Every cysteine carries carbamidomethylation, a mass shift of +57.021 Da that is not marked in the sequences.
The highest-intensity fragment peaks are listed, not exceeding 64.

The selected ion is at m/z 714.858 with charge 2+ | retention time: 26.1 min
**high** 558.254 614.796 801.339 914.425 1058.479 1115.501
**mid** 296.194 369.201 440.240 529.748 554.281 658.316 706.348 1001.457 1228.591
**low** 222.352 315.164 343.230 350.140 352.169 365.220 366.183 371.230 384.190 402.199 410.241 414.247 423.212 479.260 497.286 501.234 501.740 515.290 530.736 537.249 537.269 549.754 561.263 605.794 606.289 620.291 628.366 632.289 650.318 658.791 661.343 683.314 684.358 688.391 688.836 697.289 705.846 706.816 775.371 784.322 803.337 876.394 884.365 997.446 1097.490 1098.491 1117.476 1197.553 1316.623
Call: LSIGGSLSCNAHGR
Estimated probability: 99%
Runners-up: none found
Modifications: only the fixed ones
Elemental formula: C57H97N21O20S
Backbone bonds with an ion: 11 of 13
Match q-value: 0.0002
Precursor neutral mass: 1427.701 Da
Matched peaks:
m/z 369.201: y3
m/z 440.240: y4
m/z 554.281: y5
m/z 801.339: y7
m/z 914.425: y8
m/z 1001.457: y9
m/z 501.234: y9^2
m/z 1058.479: y10
m/z 529.748: y10^2
m/z 1115.501: y11
m/z 558.254: y11^2
m/z 1228.591: y12
m/z 614.796: y12^2
m/z 658.316: y13^2
m/z 371.230: b4
m/z 515.290: b6
m/z 628.366: b7
m/z 1197.553: b12
m/z 352.169: y3-NH3
m/z 423.212: y4-NH3
m/z 537.249: y5-NH3
m/z 697.289: y6-NH3
m/z 784.322: y7-NH3
m/z 1097.490: y11-H2O
m/z 1098.491: y11-NH3
m/z 605.794: y12-H2O^2
m/z 606.289: y12-NH3^2
m/z 296.194: b3-H2O
m/z 410.241: b5-H2O
m/z 705.846: prec-H2O^2
m/z 706.348: prec-NH3^2
m/z 315.164: SIGG internal
m/z 501.740: y9^2+i

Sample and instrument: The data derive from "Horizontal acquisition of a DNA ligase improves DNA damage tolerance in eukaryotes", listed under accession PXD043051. Origin (species): Adineta vaga. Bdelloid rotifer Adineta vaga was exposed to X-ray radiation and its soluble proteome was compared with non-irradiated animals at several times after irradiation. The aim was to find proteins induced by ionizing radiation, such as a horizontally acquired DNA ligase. Recorded for this sample: material: whole animal soluble protein extract. Digestion was done with trypsin. Instrument for these spectra: timsTOF Pro.